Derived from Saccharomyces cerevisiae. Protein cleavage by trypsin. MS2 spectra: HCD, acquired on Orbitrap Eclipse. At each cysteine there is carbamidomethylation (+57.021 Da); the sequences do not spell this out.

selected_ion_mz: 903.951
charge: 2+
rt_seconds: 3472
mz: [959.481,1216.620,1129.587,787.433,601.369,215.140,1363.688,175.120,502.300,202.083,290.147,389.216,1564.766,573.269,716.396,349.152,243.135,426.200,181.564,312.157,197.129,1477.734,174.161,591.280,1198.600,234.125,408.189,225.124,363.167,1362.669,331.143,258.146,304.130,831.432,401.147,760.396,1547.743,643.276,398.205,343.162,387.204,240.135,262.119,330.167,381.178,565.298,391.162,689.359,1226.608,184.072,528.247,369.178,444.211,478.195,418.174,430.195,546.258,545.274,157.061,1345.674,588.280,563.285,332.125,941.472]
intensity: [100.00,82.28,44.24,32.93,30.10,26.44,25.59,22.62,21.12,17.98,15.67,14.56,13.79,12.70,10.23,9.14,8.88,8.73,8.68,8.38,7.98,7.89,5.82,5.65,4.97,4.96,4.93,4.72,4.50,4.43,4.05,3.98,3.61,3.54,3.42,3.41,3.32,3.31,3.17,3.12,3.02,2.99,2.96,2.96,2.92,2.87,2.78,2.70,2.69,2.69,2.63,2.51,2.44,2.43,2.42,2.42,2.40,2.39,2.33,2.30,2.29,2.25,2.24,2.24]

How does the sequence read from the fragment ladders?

From precursor m/z 903.951 and charge 2+, the neutral mass comes to 1805.887 Da.

The y ions, taken from the C-terminus, build up from water plus a proton (19.018):
y1 175.120: +156.102 = R
y2 290.147: +115.027 = D
y3 389.216: +99.069 = V
y4 502.300: +113.084 = L/I
y5 601.369: +99.069 = V
y6 716.396: +115.027 = D
y7 787.433: +71.037 = A
y9 959.481: +172.048 = tentatively D + G, order unknown
y? 1129.587: +170.106 = tentatively A + V, or G + L/I, order unknown
y? 1216.620: +87.033 = S
y? 1363.688: +147.068 = F
y? 1477.734: +114.046 = N
y? 1564.766: +87.032 = S
Last y ion to whole peptide (MH+): 242.13 = tentatively E + L/I, or K + N, order unknown

From the N-terminus, the b series, with one proton (1.007) as its origin:
b2 243.135: +242.128 = tentatively E + L/I, or K + N, order unknown
b3 330.167: +87.032 = S
b4 444.211: +114.044 = N
b5 591.280: +147.069 = F

Result: (242.128 Da)SNFS(170.106 Da)(172.048 Da)ADVLVDR, incomplete where a mass is shown. L stands for leucine or isoleucine, which have the same mass.

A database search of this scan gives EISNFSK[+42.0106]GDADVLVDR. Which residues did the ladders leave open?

242.128 = EI (calculated 242.127)
170.106 = K[+42.0106] (calculated 170.106)
172.048 = GD (calculated 172.048)
Peptide mass: 1805.880 Da (calculated).

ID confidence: 0.99
Fragment assignments: 175.120 = y1+; 184.072 = internal SN-H2O; 202.083 = internal SN; 215.140 = a2+; 225.124 = b2-H2O+; 234.125 = internal NF-CO; 240.135 = internal SK[+42.0106]-H2O; 243.135 = b2+; 258.146 = internal SK[+42.0106]; 262.119 = internal NF; 290.147 = y2+; 312.157 = b3-H2O+; 330.167 = b3+; 331.143 = internal SNF-H2O; 343.162 = internal K[+42.0106]GD; 349.152 = internal SNF; 389.216 = y3+; 426.200 = b4-H2O+; 430.195 = internal SK[+42.0106]GD; 444.211 = b4+; 502.300 = y4+; 546.258 = b10++; 563.285 = a5+; 565.298 = y10++; 573.269 = b5-H2O+; 591.280 = b5+; 601.369 = y5+; 716.396 = y6+; 787.433 = y7+; 941.472 = y9-H2O+; 959.481 = y9+; 1129.587 = y10+; 1198.600 = y11-H2O+; 1216.620 = y11+; 1345.674 = y12-H2O+; 1363.688 = y12+; 1477.734 = y13+; 1547.743 = y14-NH3+; 1564.766 = y14+